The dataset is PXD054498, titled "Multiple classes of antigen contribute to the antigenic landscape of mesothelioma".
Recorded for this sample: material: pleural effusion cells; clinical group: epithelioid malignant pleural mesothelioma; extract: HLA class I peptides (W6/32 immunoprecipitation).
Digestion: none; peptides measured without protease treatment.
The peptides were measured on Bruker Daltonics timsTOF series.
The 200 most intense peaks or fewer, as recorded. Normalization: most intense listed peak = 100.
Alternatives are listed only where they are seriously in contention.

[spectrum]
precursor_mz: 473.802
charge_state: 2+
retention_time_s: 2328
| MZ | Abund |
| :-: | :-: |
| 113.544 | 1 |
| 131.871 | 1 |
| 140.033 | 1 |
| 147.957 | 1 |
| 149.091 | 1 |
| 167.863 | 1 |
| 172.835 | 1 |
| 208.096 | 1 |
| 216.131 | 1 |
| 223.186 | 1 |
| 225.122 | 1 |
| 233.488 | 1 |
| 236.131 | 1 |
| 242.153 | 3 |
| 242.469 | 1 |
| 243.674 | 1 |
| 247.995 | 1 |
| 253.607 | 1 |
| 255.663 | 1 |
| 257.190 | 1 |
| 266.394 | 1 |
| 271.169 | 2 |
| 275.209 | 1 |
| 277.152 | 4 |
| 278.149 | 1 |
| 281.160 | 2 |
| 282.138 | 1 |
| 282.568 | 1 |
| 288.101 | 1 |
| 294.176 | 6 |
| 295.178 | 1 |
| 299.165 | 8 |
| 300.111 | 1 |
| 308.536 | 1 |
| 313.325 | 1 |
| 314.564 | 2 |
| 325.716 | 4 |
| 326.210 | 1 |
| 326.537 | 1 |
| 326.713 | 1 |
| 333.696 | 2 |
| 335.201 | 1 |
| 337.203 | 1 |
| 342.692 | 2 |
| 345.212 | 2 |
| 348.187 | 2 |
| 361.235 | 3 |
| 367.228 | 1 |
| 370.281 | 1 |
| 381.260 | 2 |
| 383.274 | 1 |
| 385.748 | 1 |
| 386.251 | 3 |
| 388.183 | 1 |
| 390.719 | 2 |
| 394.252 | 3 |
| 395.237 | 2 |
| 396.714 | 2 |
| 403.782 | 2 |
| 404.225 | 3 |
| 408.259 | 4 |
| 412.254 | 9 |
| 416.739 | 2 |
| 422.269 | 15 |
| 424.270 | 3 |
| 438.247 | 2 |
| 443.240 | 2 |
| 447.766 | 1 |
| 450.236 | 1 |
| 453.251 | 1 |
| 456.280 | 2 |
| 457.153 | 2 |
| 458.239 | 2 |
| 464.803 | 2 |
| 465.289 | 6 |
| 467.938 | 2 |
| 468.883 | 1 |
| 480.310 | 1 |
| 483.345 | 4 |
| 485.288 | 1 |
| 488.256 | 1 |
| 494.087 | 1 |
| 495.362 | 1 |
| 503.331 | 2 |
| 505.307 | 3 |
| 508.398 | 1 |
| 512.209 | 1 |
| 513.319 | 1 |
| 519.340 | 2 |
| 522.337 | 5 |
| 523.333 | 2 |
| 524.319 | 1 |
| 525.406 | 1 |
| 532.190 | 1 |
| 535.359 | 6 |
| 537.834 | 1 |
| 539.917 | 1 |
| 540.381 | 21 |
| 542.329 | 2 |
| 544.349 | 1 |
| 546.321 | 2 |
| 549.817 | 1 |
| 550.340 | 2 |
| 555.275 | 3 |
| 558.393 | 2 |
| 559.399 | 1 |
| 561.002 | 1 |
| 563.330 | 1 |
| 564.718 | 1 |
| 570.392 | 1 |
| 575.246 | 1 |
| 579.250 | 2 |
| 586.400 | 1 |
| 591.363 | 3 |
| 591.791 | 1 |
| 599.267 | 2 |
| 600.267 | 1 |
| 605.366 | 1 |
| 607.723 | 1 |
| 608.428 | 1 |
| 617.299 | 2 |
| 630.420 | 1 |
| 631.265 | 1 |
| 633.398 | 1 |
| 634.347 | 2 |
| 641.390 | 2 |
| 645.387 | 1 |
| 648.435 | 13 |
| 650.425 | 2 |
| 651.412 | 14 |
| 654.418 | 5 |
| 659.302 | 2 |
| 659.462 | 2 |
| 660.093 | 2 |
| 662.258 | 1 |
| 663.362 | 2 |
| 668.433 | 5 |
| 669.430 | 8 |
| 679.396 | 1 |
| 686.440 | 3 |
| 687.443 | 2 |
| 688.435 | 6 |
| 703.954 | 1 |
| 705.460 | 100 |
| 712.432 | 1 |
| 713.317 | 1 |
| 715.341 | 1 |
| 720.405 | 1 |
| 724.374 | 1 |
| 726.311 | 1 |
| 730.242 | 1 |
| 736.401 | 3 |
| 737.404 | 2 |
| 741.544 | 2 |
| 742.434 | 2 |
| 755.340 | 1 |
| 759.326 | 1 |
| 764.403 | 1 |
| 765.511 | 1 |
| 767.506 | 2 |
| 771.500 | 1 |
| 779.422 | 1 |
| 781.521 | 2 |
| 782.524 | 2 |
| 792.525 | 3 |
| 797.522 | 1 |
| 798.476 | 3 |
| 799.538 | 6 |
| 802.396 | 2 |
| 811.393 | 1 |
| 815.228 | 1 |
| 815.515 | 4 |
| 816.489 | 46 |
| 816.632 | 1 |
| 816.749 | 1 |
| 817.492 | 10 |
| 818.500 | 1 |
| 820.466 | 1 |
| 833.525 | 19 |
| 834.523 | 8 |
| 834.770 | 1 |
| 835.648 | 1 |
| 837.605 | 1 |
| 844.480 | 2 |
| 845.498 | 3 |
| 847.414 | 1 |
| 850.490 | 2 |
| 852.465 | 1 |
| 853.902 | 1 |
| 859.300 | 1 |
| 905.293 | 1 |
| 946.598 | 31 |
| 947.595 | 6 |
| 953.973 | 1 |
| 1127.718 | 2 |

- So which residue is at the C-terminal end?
  Phenylalanine (F).

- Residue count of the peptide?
  It contains 8 residues.

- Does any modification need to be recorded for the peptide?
  None.

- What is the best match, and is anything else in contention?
  IQGLLKKF
Confidence in the match: 99%

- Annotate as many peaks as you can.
  294.176: y(2)
422.269: y(3)
535.359: y(4)
648.435: y(5)
705.460: y(6)
833.525: y(7)
242.153: b(2)
299.165: b(3)
412.254: b(4)
781.521: b(7)
277.152: y(2)-17
688.435: y(6)-17
816.489: y(7)-17
225.122: b(2)-17
281.160: b(3)-18
282.138: b(3)-17
394.252: b(4)-18
395.237: b(4)-17
271.169: a(3)
464.803: p-18^2+
465.289: p-17^2+
946.598: p
257.190: internal KK
370.281: internal LKK
295.178: y(2) iso1
782.524: b(7) iso1
817.492: y(7)-17 iso1
818.500: y(7)-17 iso2
834.523: y(7) iso1
947.595: p iso1